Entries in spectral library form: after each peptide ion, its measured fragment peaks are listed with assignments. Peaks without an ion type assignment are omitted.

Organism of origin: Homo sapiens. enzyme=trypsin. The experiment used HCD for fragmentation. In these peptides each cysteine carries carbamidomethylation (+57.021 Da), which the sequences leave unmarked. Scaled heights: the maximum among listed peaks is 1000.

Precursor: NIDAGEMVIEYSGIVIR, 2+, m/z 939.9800
peak 136.076 I=190 <imm(Y)>
peak 175.119 I=469 <y(1)+>
peak 187.072 I=212 <internal DA>
peak 200.140 I=752 <a(2)+>
peak 211.109 I=105 <b(2)-NH3+>
peak 213.160 I=48 <internal VI>
peak 228.134 I=431 <b(2)+>
peak 244.094 I=49 <internal DAG>
peak 258.109 I=64 <internal AGE>
peak 271.177 I=51 <y(2)-NH3+>
peak 288.205 I=104 <y(2)+>
peak 318.111 I=52 <internal GEM>
peak 326.136 I=78 <b(3)-NH3+>
peak 343.162 I=202 <b(3)+>
peak 373.138 I=57 <internal DAGE>
peak 387.272 I=276 <y(3)+>
peak 414.199 I=49 <b(4)+>
peak 500.356 I=54 <y(4)+>
peak 557.380 I=213 <y(5)+>
peak 644.410 I=270 <y(6)+>
peak 807.474 I=612 <y(7)+>
peak 830.372 I=55 <b(8)+>
peak 936.520 I=604 <y(8)+>
peak 1049.602 I=1000 <y(9)+>
peak 1148.676 I=462 <y(10)+>
peak 1465.788 I=205 <y(13)+>
peak 1651.829 I=69 <y(15)+>
Reliability: probable, 90%

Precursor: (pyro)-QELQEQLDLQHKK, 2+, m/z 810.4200
peak 110.072 I=597 <imm(H)>
peak 129.103 I=712 <y(1)-H2O+>
peak 130.087 I=189 <y(1)-NH3+>
peak 147.113 I=646 <y(1)+>
peak 241.082 I=116 <b(2)+>
peak 242.150 I=1000 <internal LQ>
peak 258.108 I=592 <internal QE>
peak 266.161 I=485 <internal HK>
peak 275.209 I=409 <y(2)+>
peak 326.173 I=127 <a(3)+>
peak 354.167 I=765 <b(3)+>
peak 371.193 I=621 <internal ELQ>
peak 412.268 I=723 <y(3)+>
peak 454.234 I=107 <a(4)+>
peak 482.227 I=566 <b(4)+>
peak 507.306 I=138 <internal LQHK>
peak 540.327 I=166 <y(4)+>
peak 611.269 I=807 <b(5)+>
peak 653.412 I=521 <y(5)+>
peak 768.438 I=634 <y(6)+>
peak 881.517 I=774 <y(7)+>
peak 1009.581 I=534 <y(8)+>
peak 1138.626 I=604 <y(9)+>
peak 1473.742 I=177 <b(12)+>
Reliability: probable, 90%